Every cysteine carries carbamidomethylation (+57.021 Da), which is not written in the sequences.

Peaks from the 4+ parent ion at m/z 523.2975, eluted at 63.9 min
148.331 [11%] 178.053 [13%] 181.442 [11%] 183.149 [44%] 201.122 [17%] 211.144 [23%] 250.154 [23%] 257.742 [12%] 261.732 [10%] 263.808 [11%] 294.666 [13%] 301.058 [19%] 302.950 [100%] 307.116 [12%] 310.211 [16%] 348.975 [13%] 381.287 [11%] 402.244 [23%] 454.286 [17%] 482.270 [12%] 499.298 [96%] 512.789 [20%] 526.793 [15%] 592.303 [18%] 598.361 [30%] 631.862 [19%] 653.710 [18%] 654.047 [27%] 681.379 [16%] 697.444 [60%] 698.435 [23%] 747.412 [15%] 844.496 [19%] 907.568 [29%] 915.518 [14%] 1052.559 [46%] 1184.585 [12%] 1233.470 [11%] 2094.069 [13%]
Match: MGITPLRNYHPIVVPGLGR (fairly confident)
Modified residues: none; Monoisotopic mass: 2089.1619 Da; Error: -0.5 ppm; Explained intensity: 42%; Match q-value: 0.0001; Organism: Homo sapiens; Precursor neutral mass: 2089.161 Da
Fragment matches: 402.244 (y4), 499.298 (y5), 250.154 (y5²⁺), 598.361 (y6), 697.444 (y7), 907.568 (y9), 454.286 (y9²⁺), 844.496 (y15²⁺), 653.710 (y18³⁺), 592.303 (b10²⁺), 482.270 (y5-NH3), 310.211 (internal PIV), 654.047 (y18³⁺+i)

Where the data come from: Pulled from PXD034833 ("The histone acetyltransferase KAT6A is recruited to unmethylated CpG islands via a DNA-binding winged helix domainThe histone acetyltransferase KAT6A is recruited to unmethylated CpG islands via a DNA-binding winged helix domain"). This sample is of Homo sapiens origin. The sample: strain: HEK293; material: cells; extract: FLAG immunoprecipitation. Proteins were subjected to digestion with trypsin. MS2 spectra: HCD, acquired on Q Exactive HF.